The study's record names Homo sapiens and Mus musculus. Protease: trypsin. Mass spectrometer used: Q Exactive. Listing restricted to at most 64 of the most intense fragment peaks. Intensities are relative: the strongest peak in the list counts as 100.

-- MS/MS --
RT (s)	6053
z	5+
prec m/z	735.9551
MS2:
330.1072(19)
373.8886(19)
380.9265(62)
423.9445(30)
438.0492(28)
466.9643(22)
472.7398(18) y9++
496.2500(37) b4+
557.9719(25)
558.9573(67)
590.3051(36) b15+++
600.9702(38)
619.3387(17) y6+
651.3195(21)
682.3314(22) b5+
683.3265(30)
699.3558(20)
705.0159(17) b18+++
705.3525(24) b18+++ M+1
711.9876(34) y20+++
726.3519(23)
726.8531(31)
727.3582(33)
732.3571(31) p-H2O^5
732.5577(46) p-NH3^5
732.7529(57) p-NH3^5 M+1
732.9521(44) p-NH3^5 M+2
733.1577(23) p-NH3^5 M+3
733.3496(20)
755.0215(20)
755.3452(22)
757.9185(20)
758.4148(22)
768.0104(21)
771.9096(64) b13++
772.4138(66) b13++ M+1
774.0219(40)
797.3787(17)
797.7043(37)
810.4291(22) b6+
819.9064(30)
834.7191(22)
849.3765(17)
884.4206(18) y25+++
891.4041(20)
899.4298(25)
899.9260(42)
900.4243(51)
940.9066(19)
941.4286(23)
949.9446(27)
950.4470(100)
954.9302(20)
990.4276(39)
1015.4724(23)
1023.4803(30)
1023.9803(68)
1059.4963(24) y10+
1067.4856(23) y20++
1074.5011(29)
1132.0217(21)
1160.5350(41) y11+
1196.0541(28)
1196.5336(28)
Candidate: [Gln->pyro-Glu]-QLRDWKSQLAVPHPETQDSSTQTDTSHSGITNK (0.90)
Matched intensity: 33%
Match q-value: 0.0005
Source protein: Sperm-associated antigen 5 (SPAG5, Q96R06)
Organism: Homo sapiens
Observed mass: 3674.739 Da